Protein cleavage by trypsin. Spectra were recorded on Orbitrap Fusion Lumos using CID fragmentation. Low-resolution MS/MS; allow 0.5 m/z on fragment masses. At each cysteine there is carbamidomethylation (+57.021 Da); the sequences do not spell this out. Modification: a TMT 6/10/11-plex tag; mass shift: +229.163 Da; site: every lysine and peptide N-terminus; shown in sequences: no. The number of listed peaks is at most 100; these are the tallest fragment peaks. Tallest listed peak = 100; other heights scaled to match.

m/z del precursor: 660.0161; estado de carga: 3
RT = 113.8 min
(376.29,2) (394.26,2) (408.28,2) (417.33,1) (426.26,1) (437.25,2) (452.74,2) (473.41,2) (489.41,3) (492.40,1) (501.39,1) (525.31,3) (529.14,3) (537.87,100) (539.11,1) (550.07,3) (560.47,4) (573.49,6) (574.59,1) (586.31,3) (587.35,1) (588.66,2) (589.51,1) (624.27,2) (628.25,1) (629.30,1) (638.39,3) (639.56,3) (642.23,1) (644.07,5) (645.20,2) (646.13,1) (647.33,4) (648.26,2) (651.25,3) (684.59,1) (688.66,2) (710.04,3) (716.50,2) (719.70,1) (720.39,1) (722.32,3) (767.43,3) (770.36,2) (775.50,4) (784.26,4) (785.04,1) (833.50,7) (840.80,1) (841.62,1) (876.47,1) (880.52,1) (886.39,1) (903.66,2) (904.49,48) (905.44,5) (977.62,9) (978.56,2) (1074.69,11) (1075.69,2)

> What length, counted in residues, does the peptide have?
The peptide is 15 residues long.

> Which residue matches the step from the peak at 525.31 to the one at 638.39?
The difference is 113.08, which corresponds to leucine or isoleucine (L/I), residue mass 113.08.

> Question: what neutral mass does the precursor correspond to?
It comes to 1977.026 Da, via (m/z − 1.00728) × 3.

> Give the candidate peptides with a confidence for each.
NTDSWAPPLEIVNHR, 99%

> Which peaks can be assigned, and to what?
489.41,y8++
525.31,y4
537.87,y9++
550.07,b8++
560.47,b3
573.49,y10++
638.39,y5
647.33,b4
648.26,b4 13C
710.04,y12++
833.50,b5
904.49,b6
905.44,b6 13C
977.62,y8
978.56,y8 13C
1074.69,y9
1075.69,y9 13C

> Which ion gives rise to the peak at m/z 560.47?
m/z 560.47 is due to b3, that is, the first 3 residues (NTD), charge 1+.